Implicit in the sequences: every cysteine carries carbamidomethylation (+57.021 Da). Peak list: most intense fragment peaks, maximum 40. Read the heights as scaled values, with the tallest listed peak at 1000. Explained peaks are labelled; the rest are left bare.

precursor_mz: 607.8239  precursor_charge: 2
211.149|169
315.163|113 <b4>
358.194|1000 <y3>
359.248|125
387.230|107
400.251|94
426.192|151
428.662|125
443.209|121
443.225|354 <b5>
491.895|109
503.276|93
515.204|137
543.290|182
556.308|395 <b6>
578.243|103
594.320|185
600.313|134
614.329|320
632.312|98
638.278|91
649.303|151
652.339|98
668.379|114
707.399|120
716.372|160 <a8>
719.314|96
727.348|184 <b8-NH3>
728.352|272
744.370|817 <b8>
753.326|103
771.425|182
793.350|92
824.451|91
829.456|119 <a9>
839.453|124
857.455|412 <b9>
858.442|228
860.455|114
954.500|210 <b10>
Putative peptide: SGVAQLGMIPIE
ID confidence: very strong, 99%
Error: -3.6 ppm
Explained intensity: 48%
Bond coverage: 6 of 11
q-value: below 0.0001
Taxon: Caulobacter vibrioides
Measured neutral mass: 1213.633 Da
Specificity: one end was not made by the enzyme
Order taken from the database: S1-A4, G7-M8, I11-E12

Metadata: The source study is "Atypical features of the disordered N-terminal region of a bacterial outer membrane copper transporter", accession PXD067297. In terms of species, the sample is from Caulobacter vibrioides NA1000. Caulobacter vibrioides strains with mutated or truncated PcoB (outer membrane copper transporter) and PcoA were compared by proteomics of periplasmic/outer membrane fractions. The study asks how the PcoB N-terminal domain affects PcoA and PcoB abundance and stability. Recorded for this sample: strain: NA1000; medium: PYE. Proteolytic enzyme: trypsin. Acquired on timsTOF Pro.